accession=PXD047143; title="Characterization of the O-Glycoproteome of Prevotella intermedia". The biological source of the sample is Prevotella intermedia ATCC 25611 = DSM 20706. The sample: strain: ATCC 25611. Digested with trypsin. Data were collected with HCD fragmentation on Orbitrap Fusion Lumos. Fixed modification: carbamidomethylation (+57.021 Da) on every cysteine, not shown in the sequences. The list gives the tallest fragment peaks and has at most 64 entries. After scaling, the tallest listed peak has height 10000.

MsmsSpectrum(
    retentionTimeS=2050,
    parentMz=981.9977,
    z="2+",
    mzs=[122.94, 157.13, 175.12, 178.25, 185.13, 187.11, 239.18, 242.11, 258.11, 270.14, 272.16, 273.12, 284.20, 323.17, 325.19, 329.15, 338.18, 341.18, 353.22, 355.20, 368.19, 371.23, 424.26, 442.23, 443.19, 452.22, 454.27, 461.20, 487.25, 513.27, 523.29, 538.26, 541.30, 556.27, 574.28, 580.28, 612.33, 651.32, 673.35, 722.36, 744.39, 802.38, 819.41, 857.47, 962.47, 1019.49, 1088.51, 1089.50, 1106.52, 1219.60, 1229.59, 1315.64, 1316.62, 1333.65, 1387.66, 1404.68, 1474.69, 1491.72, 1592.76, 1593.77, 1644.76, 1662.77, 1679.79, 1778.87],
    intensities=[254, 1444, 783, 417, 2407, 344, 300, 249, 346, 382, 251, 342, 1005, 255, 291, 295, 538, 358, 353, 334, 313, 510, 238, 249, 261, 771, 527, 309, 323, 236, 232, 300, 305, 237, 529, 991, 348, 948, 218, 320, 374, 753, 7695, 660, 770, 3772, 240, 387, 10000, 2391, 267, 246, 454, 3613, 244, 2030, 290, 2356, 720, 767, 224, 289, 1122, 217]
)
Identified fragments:
157.13: a2
175.12: y1
185.13: b2
187.11: VS internal
273.12: SAN internal
284.20: b3
338.18: y2
353.22: b4-18
368.19: PAAQ internal
371.23: b4
452.22: y3
454.27: b5-18
541.30: b6-18
580.28: y4
612.33: b7-18
651.32: y5
722.36: y6
744.39: b8
802.38: y7-17
819.41: y7
857.47: b9
962.47: y8
1019.49: y9
1088.51: y10-18
1089.50: y10-17
1106.52: y10
1219.60: y11
1315.64: y12-18
1316.62: y12-17
1333.65: y12
1387.66: y13-17
1404.68: y13
1474.69: y14-17
1491.72: y14
1592.76: y15
1593.77: y15 M+1
1662.77: y16-17
1679.79: y16
1778.87: y17
Putative peptide: AIVSTSANISGE(me)PAAQNYR
Probability: 0.90
Modified residues: methylation on E12
Elemental formula: C83H135N25O30
Monoisotopic mass: 1961.9807 Da
Share of listed intensity explained: 88%
Measured neutral mass: 1961.981 Da
Residues whose order the peaks leave open: A1-I2